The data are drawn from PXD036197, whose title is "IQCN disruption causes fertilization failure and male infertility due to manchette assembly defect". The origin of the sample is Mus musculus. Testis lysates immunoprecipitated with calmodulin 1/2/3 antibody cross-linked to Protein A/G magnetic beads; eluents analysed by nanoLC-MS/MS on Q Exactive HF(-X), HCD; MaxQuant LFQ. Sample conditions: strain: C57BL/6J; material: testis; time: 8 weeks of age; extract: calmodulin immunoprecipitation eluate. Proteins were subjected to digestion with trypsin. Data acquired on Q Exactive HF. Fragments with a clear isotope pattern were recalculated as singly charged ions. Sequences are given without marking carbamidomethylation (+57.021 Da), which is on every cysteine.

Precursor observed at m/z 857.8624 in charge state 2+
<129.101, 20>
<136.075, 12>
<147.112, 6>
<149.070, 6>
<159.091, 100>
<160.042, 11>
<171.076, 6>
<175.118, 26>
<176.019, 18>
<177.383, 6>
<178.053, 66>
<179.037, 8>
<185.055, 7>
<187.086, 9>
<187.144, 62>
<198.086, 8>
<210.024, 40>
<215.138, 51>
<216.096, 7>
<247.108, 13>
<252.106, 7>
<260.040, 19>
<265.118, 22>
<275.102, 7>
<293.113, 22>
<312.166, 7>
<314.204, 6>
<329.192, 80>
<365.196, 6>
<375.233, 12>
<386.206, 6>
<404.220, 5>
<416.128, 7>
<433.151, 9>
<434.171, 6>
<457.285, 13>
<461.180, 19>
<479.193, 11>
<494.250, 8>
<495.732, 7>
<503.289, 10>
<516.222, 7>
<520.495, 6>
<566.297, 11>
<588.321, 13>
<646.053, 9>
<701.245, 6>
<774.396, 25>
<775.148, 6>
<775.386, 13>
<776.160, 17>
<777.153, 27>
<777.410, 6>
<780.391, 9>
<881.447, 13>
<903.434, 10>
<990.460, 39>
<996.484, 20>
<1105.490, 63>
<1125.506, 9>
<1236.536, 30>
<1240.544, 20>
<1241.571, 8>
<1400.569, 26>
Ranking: {"EYWMDSEGEMKPGR": 0.99}
PTMs: none | Error: -1.4 ppm | Share of listed intensity explained: 44% | Taxon: Mus musculus
Marked peaks:
<129.101, 20> "?"
<136.075, 12> "Imm-Y"
<147.112, 6> "?"
<149.070, 6> "?"
<159.091, 100> "Imm-W"
<160.042, 11> "?"
<171.076, 6> "?"
<175.118, 26> "y_1"
<176.019, 18> "?"
<177.383, 6> "?"
<178.053, 66> "?"
<179.037, 8> "?"
<185.055, 7> "?"
<187.086, 9> "?"
<187.144, 62> "?"
<198.086, 8> "?"
<210.024, 40> "?"
<215.138, 51> "?"
<216.096, 7> "?"
<247.108, 13> "?"
<252.106, 7> "?"
<260.040, 19> "?"
<265.118, 22> "a_2"
<275.102, 7> "b_2-H2O"
<293.113, 22> "b_2"
<312.166, 7> "y_3-NH3"
<314.204, 6> "?"
<329.192, 80> "y_3"
<365.196, 6> "?"
<375.233, 12> "?"
<386.206, 6> "?"
<404.220, 5> "?"
<416.128, 7> "?"
<433.151, 9> "WMD internal"
<434.171, 6> "?"
<457.285, 13> "y_4"
<461.180, 19> "b_3-H2O"
<479.193, 11> "b_3"
<494.250, 8> "?"
<495.732, 7> "y_9^2"
<503.289, 10> "?"
<516.222, 7> "?"
<520.495, 6> "?"
<566.297, 11> "?"
<588.321, 13> "y_5"
<646.053, 9> "?"
<701.245, 6> "?"
<774.396, 25> "y_7"
<775.148, 6> "?"
<775.386, 13> "?"
<776.160, 17> "?"
<777.153, 27> "?"
<777.410, 6> "?"
<780.391, 9> "?"
<881.447, 13> "?"
<903.434, 10> "y_8"
<990.460, 39> "y_9"
<996.484, 20> "?"
<1105.490, 63> "y_10"
<1125.506, 9> "?"
<1236.536, 30> "y_11"
<1240.544, 20> "?"
<1241.571, 8> "?"
<1400.569, 26> "?"